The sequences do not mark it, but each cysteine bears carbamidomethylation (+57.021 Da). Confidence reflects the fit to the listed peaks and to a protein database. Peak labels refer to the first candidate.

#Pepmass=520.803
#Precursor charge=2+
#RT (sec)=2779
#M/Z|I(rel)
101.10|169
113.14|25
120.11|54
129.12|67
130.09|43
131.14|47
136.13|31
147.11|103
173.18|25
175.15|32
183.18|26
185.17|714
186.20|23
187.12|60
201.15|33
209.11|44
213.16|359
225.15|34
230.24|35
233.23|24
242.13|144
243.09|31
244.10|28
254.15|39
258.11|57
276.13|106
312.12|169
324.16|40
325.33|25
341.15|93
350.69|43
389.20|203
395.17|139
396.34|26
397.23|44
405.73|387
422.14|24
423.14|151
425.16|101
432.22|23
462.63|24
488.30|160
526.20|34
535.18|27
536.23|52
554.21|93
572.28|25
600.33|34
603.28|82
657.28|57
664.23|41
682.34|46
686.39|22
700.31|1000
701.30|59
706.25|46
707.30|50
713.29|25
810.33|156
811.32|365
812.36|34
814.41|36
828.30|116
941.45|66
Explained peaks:
147.11,y1 +K
276.13,y2 +E
389.20,y3 +L
488.30,y4 +V
603.28,y5 +D
700.31,y6 +P
350.69,y6²⁺
828.30,y7 +Q
941.45,y8 +L
213.16,b2 +VL
341.15,b3 +Q
129.12,y1-H2O
258.11,y2-H2O
682.34,y6-H2O
810.33,y7-H2O
405.73,y7-H2O²⁺
324.16,b3-NH3
535.18,b5-H2O
536.23,b5-NH3
185.17,a2
701.30,y6 iso1
Call: VLQPDVLEK
Confidence in the match: confident
Mods: none; Monoisotopic mass: 1039.5914 Da; Share of listed intensity explained: 61%; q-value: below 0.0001; Taxon: Salmonella phage; Neutral mass: 1039.591 Da

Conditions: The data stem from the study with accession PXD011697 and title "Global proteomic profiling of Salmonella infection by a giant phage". Organism: Salmonella phage SPN3US. Sample details: material: cells; medium: M9CA medium with glucose. Proteins were digested with trypsin. Which instrument? Orbitrap Fusion Lumos. Low-resolution MS/MS; allow 0.5 m/z on fragment masses.